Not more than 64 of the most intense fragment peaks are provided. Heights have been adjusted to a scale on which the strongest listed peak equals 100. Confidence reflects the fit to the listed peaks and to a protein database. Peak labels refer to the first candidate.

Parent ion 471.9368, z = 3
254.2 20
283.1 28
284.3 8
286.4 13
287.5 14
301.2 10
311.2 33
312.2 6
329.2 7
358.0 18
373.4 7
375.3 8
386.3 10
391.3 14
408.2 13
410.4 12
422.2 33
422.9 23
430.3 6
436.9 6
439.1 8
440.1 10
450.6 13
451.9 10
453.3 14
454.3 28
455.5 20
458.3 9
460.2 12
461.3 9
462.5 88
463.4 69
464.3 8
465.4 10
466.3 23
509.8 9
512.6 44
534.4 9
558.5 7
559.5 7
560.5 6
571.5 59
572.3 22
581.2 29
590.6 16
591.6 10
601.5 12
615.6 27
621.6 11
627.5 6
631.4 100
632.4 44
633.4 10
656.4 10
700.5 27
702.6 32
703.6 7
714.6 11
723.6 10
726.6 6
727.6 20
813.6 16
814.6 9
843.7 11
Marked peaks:
b2: 254.2
b5++: 301.2
b6++: 358.0
b3-H2O: 373.4
y3: 375.3
b3: 391.3
b7++: 422.2
prec-H2O+++: 466.3
y9++: 512.6
y5: 571.5
y5 isotope: 572.3
y10++: 581.2
b5: 601.5
y6: 700.5
b6: 714.6
y7: 813.6
y7 isotope: 814.6
b7: 843.7
Candidates:
1. RPHPLIEPVAER (confidence 0.99)
Elemental formula: C63H104N20O17
Calculated mass: 1412.7888 Da
Bonds covered: 6 of 11
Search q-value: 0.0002
Stretches of unproven order: R1-P2, P4-L5, P8-V9, A10-R12

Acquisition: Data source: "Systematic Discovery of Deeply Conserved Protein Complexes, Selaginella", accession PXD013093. organism=Selaginella moellendorffii. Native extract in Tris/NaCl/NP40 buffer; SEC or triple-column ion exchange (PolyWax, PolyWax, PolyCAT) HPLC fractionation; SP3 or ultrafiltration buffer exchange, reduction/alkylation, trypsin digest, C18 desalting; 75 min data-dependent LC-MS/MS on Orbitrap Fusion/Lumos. Sample conditions: run type: fraction series; material: green tissue; extract: native protein extract, size exclusion chromatography; fraction: SEC fraction 03. Proteins were digested with trypsin. MS instrument: Orbitrap Fusion Lumos. MS2 resolution: low (0.5 m/z tolerance).